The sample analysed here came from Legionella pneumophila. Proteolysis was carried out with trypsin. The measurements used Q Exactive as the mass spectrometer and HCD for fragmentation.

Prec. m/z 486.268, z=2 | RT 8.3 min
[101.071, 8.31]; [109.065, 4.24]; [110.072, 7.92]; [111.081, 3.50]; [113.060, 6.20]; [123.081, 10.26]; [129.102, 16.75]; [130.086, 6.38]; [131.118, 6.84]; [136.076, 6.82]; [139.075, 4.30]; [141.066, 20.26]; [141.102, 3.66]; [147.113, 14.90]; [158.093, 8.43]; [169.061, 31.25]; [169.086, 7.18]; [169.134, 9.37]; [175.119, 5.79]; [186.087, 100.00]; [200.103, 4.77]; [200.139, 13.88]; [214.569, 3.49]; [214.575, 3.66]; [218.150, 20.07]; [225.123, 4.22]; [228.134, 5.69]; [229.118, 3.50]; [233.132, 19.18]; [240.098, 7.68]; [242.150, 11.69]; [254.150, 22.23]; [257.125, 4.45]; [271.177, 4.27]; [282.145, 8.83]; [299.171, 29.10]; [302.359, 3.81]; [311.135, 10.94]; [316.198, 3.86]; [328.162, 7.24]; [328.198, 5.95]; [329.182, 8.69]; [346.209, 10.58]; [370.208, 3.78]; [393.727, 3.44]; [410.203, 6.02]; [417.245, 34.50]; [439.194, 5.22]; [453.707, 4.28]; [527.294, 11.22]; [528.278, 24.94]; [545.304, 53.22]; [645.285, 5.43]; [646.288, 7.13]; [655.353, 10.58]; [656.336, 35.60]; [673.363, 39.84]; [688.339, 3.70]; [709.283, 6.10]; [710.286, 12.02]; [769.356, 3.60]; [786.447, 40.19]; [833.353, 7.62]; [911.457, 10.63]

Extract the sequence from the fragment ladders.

For precursor m/z 486.268 and charge 2+: neutral mass 970.521 Da.

y ladder, read from the C-terminal end, beginning with water plus a proton (19.018):
y1 147.113: +128.095 = K
y2 218.150: +71.037 = A
y3 346.209: +128.059 = Q
y4 417.245: +71.036 = A
y5 545.304: +128.059 = Q
y6 673.363: +128.059 = Q
y7 786.447: +113.084 = L/I
MH+ exceeds the last y ion by 185.08, corresponding to tentatively A + N, or G + Q, order unknown

b ladder (N-terminus first), start = proton (1.007):
b2 186.087: +185.080 = tentatively A + N, or G + Q, order unknown
b3 299.171: +113.084 = L/I

These steps get as far as (185.080 Da)LQQAQAK, leaving the gaps open. Each L may be isoleucine.

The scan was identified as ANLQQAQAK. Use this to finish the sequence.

- AN: calculated 185.080, observed 185.080
The whole peptide comes to 970.520 Da, against 970.521 measured.

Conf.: almost certain, 99%
Marked peaks:
147.11	y1+
218.15	y2+
346.21	y3+
417.25	y4+
545.30	y5+
673.36	y6+
786.45	y7+
393.73	y7++
186.09	b2+
299.17	b3+
129.10	y1-H2O+
130.09	y1-NH3+
200.14	y2-H2O+
328.20	y3-H2O+
329.18	y3-NH3+
528.28	y5-NH3+
656.34	y6-NH3+
169.06	b2-NH3+
282.15	b3-NH3+
410.20	b4-NH3+
158.09	a2+
271.18	a3+
200.10	QA internal
228.13	NL internal
242.15	LQ internal
257.13	QQ internal
328.16	QQA internal
370.21	LQQ internal
101.07	imm Q